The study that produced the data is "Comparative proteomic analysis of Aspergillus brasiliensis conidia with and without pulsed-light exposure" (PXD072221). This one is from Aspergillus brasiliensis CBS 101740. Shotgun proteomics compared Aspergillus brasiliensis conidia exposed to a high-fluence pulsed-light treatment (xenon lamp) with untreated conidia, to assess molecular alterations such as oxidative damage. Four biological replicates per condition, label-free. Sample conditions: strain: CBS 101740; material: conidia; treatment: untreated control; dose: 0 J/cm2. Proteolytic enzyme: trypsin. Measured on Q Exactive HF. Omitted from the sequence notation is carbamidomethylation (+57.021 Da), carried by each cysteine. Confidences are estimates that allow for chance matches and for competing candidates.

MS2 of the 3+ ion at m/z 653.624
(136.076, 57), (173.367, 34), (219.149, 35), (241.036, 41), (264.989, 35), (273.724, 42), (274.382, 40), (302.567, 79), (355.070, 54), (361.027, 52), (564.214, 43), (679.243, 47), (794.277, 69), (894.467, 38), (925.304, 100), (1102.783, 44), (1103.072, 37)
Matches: {"KTLTEQGYIMDDDCNR": "very likely, 90%"}
PTMs: only the fixed ones; Chemical formula: C79H127N23O31S2; Calculated monoisotopic mass: 1957.8510 Da; Bond coverage: 4 of 15; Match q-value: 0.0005
Assigned peaks:
imm Y 136.076
y4 564.214
y5 679.243
y6 794.277
y7 925.304